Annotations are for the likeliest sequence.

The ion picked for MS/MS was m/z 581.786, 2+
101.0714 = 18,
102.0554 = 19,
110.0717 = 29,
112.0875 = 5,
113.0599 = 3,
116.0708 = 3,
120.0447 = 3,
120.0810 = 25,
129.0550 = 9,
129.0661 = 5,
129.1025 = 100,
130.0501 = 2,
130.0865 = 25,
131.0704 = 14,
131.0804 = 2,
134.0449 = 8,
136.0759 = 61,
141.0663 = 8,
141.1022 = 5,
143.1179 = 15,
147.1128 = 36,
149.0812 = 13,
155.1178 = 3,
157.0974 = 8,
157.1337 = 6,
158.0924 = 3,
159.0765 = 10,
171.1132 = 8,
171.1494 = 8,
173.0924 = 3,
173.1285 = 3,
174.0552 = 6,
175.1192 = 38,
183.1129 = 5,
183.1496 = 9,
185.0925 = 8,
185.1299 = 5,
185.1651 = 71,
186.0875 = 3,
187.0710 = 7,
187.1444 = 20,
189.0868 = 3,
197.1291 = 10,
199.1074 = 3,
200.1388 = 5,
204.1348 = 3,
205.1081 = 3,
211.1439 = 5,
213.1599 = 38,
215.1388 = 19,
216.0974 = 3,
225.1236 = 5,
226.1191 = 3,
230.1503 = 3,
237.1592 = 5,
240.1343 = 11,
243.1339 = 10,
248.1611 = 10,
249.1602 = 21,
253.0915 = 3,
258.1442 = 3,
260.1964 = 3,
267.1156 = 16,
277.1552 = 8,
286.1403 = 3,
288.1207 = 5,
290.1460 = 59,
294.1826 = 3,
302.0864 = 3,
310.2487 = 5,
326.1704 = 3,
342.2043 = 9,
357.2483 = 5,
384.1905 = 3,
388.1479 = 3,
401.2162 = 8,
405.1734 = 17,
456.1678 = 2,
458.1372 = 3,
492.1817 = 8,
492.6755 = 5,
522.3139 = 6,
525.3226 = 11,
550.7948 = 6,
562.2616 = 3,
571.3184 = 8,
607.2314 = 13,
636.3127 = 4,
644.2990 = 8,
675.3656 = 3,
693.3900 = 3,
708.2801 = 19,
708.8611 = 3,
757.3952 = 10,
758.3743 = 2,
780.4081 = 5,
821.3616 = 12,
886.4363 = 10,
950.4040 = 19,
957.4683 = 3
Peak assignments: 175.1192 -> y1 +R | 290.1460 -> y2 +D | 405.1734 -> y3 +N(deam) | 607.2314 -> y5 +SD | 708.2801 -> y6 +T | 821.3616 -> y7 +L | 950.4040 -> y8 +E | 213.1599 -> b2 +VL | 342.2043 -> b3 +E | 158.0924 -> y1-NH3 | 388.1479 -> y3-NH3 | 185.1651 -> a2 | 102.0554 -> imm(E) | 112.0875 -> imm(R-NH3)
What it could be:
  VLELTSDN(deam)DR (high)
Elemental formula: C47H79N13O21 | Intensity explained: 29% | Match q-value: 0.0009 | Protein: CCAAT/enhancer-binding protein alpha (CEBPA, P49715) | Protein positions: 314-323 | Neutral mass: 1161.557 Da

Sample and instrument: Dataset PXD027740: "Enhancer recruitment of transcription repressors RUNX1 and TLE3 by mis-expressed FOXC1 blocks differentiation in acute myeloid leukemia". The analysed material came from Homo sapiens. Conditions of this sample: strain: Fujioka; material: cultured cells, crosslinked nuclear lysate; clinical group: acute myeloid leukemia; treatment: FOXC1 antibody pull-down; extract: RIME immunoprecipitate. Protease for the digest: trypsin. The instrument in this experiment was Q Exactive; ions were fragmented by HCD.